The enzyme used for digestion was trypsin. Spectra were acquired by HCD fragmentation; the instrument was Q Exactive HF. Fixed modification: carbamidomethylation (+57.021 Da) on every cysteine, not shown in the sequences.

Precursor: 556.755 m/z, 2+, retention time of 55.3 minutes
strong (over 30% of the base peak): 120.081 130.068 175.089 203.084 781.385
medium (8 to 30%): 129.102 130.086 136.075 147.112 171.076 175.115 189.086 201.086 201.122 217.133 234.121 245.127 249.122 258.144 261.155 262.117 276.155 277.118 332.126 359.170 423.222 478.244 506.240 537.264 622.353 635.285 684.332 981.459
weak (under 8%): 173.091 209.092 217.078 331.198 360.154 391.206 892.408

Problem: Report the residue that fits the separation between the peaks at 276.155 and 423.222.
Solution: Observed 147.067, residue mass 147.068, matched to phenylalanine (F).

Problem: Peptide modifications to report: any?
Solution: Modifications to report: none.

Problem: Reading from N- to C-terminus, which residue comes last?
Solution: Lysine [K].

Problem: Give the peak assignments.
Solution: 147.112 [y1 +K], 276.155 [y2 +E], 423.222 [y3 +F], 537.264 [y4 +N], 684.332 [y5 +F], 781.385 [y6 +P], 981.459 [y8 +AE], 203.084 [b2 +MA], 332.126 [b3 +E], 129.102 [y1-H2O], 130.086 [y1-NH3], 258.144 [y2-H2O], 892.408 [y7-H2O], 175.089 [a2], 173.091 [internal-AE-CO], 201.086 [internal-AE], 217.133 [internal-PF-CO], 234.121 [internal-FN-CO], 245.127 [internal-PF], 249.122 [internal-FE-CO], 262.117 [internal-FN], 277.118 [internal-FE], 359.170 [internal-PFN], 506.240 [internal-PFNF], 120.081 [imm(F)]

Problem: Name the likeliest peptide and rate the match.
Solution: MAEPFNFEK
Assignment confidence: near certain

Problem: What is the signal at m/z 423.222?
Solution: The signal at m/z 423.222 corresponds to y3, namely the last 3 residues (FEK), charge 1+.

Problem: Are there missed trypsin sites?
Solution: No missed sites.